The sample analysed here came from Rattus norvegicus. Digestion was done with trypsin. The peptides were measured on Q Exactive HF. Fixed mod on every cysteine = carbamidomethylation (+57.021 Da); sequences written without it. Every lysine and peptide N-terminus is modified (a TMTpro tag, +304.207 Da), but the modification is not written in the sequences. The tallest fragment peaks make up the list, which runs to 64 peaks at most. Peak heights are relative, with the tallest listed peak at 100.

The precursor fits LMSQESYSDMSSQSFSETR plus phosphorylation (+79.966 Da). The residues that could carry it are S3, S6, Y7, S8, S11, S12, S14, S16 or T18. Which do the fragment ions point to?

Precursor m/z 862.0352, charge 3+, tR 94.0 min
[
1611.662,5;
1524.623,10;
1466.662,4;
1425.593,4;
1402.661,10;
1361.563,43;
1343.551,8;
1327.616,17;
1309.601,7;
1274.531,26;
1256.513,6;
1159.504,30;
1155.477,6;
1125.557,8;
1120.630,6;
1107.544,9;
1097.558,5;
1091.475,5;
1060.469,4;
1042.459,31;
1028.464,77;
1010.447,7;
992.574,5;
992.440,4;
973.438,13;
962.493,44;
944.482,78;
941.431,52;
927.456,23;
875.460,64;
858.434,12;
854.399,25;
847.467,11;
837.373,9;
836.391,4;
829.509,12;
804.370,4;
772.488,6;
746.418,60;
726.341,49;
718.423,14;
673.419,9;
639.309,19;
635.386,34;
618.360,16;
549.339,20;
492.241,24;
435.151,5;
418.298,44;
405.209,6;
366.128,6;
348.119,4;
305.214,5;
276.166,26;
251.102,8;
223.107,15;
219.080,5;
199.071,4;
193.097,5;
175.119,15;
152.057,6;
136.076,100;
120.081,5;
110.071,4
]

Checked against b5 at 973.438 and y14 at 1611.662: S3 fits, no fit for S6. The modification must be on S3, not on Y7, to fit b5 at 973.438, y13 at 1524.623 and y14 at 1611.662. S3 fits b5 at 973.438, y12 at 1361.563 and y13 at 1524.623; the alternative, S8, fails to. The site turns out to be S3: LMS[Phospho]QESYSDMSSQSFSETR.

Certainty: confident
Ions assigned: {"120.081": "immonium F", "136.076": "immonium Y", "175.119": "y1", "219.080": "int(MS)", "223.107": "int(SY-28)", "251.102": "int(SY)", "276.166": "y2", "305.214": "whole tag", "348.119": "int(YSD-18)", "366.128": "int(YSD)", "405.209": "y3", "418.298": "b1", "492.241": "y4", "549.339": "b2", "618.360": "b3-98", "639.309": "y5", "726.341": "y6", "746.418": "b4-98", "836.391": "y7-18", "837.373": "y7-17", "854.399": "y7", "875.460": "b5-98", "941.431": "y8", "962.493": "b6-98", "973.438": "b5", "1010.447": "y9-18", "1028.464": "y9", "1042.459": "b6-18", "1060.469": "b6", "1125.557": "b7-98", "1159.504": "y10", "1256.513": "y11-18", "1274.531": "y11", "1327.616": "b9-98", "1343.551": "y12-18", "1361.563": "y12", "1425.593": "b9", "1524.623": "y13", "1611.662": "y14"}
Probable co-eluting peptide: IPSAVGYQPTLATDMGTM[Oxidation]QER/3 at m/z 862.77, with b4 673.419, b5 772.488, b6 829.509, b7 992.574, b8 1120.630, y10 1155.477, y13 1466.662